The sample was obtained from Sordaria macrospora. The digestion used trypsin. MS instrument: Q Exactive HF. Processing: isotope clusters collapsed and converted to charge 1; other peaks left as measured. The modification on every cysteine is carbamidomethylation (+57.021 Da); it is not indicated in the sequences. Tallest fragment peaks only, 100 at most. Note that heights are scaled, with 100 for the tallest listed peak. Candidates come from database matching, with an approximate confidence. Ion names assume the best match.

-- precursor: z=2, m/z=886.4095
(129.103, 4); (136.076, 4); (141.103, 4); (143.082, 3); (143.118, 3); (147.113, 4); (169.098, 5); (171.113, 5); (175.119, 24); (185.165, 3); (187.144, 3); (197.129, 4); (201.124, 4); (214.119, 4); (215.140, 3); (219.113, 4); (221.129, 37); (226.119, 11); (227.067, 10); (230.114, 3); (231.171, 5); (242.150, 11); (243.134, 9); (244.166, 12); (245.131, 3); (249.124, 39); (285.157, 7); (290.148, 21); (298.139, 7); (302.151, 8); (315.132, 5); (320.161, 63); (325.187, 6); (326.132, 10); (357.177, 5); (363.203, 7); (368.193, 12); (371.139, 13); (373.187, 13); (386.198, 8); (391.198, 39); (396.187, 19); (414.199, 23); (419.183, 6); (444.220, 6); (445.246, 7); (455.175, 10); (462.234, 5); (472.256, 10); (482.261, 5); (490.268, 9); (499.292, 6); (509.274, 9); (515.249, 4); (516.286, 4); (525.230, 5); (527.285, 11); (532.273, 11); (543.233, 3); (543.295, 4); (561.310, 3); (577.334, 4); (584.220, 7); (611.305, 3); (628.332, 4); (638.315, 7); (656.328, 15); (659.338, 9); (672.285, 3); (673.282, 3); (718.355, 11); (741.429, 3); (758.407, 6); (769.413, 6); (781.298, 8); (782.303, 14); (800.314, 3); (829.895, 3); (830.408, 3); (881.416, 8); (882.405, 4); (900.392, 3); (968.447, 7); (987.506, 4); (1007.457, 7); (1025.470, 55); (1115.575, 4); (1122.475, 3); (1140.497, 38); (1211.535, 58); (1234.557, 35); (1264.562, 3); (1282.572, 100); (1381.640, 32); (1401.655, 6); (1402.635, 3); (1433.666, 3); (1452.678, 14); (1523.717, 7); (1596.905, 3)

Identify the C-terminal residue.
The residue is arginine (R).

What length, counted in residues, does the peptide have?
Peptide length = 16 residues.

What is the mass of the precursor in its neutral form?
It comes to 1770.804 Da, via (m/z − 1.00728) × 2.

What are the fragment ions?
175.119 [y1], 290.148 [y2], 532.273 [y4], 718.355 [y5], 881.416 [y6], 968.447 [y7], 1025.470 [y8], 1140.497 [y9], 1211.535 [y10], 1282.572 [y11], 1381.640 [y12], 1452.678 [y13], 1523.717 [y14], 249.124 [b2], 320.161 [b3], 391.198 [b4], 490.268 [b5], 561.310 [b6], 515.249 [y4-NH3], 1007.457 [y8-H2O], 1264.562 [y11-H2O], 302.151 [b3-H2O], 373.187 [b4-H2O], 472.256 [b5-H2O], 543.295 [b6-H2O], 221.129 [a2], 363.203 [a4], 143.082 [AA internal], 143.118 [AV-CO internal], 171.113 [AV internal], 215.140 [LE-CO internal], 219.113 [FA internal], 242.150 [AAV internal], 243.134 [LE internal], 315.132 [AADG internal], 357.177 [VAAD internal], 136.076 [Imm-Y]

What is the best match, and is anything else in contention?
TFAAVAADGSYWLEDR
Match probability: 0.90

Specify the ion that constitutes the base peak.
The ion y11 gives the peak at m/z 1282.572; it corresponds to the last 11 residues (AADGSYWLEDR), charge 1+.

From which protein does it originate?
BPL/LPL catalytic domain-containing protein (SMACR_00725, A0A8S9A2F1), residues 313 to 328.